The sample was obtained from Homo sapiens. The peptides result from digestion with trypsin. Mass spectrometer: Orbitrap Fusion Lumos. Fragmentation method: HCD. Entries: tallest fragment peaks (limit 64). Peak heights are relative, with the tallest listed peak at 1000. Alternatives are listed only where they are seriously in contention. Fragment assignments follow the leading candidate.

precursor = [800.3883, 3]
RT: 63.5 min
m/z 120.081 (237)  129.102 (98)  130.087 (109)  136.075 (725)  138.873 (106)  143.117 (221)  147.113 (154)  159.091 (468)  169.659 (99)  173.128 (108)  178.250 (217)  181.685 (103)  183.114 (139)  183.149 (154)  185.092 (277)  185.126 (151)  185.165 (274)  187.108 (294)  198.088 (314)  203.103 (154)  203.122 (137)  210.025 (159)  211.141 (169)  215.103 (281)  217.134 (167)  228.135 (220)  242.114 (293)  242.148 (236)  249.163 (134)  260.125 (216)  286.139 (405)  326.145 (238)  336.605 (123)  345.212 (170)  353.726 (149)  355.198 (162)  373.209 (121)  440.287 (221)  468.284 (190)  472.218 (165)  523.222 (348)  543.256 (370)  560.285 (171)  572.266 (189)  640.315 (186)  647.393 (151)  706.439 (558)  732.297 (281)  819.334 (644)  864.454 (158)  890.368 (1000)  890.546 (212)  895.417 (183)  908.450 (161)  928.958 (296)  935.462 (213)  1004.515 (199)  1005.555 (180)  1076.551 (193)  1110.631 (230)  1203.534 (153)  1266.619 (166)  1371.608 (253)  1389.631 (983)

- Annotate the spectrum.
  185.13 → y1+ +R[Label:13C(6)15N(4)]
242.15 → y2+ +G
572.27 → y5+ +SQD
732.30 → y6+ +C[Carbamidomethyl]
819.33 → y7+ +S
890.37 → y8+ +A
1389.63 → y13+
928.96 → y18++
215.10 → b2+ +DV
286.14 → b3+ +A
472.22 → b4+ +W
543.26 → b5+ +A
640.32 → b6+ +P
1371.61 → y13-H2O+
187.11 → a2+
355.20 → internal PSIG
373.21 → internal STIA
468.28 → internal PSIGL
159.09 → immonium W

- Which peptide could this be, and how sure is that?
  DVAWAPSIGLPTSTIASC[Carbamidomethyl]SQDGR[Label:13C(6)15N(4)] - firm

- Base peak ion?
  Ion y8+ is the peak at m/z 890.368: the last 8 residues (ASCSQDGR), charge 1+.